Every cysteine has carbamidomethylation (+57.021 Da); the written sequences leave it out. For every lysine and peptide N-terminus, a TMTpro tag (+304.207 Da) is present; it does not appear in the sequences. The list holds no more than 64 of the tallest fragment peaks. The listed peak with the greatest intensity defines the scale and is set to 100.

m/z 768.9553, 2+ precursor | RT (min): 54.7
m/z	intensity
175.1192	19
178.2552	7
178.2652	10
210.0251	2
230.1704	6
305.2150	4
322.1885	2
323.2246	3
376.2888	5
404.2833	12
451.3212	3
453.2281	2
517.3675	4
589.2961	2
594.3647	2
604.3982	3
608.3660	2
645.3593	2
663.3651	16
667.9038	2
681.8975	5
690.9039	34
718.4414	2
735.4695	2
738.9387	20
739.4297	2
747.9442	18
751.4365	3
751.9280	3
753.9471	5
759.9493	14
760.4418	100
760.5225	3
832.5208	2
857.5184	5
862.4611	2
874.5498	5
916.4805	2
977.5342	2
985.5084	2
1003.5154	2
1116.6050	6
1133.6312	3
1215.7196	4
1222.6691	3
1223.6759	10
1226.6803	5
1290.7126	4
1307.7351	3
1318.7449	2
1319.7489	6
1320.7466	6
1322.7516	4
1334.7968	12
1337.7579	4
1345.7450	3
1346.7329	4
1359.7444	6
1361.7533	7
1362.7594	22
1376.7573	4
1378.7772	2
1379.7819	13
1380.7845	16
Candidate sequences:
#1 VLSNRPIMFR (0.99)
Molecular formula: C63[13C]7H118N18[15N]2O16S
Monoisotopic mass: 1535.8931 Da
From protein: Ras GTPase-activating protein-binding protein 1 (G3bp1, P97855)
Position in protein: 392-401
Precursor neutral mass: 1535.896 Da
Residues the ladder does not order: P6-I7
Peak annotations: y1+ at 175.1192, whole tag at 305.2150, y2+ at 322.1885, a1+ at 376.2888, b1+ at 404.2833, y3+ at 453.2281, b2+ at 517.3675, b3+ at 604.3982, b8++ at 608.3660, y5+ at 663.3651, b9++ at 681.8975, b4+ at 718.4414, p-H2O++ at 759.9493, p-NH3++ at 760.4418, b5-NH3+ at 857.5184, b5+ at 874.5498, y7-NH3+ at 916.4805, y8-NH3+ at 1003.5154, y9-NH3+ at 1116.6050, y9+ at 1133.6312, b8+ at 1215.7196

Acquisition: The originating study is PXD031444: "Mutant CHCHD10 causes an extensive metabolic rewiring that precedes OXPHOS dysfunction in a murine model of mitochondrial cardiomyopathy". In terms of species, the sample is from Mus musculus. Enzyme used for proteolysis: trypsin. The measurements used Orbitrap Fusion Lumos as the mass spectrometer and HCD for fragmentation.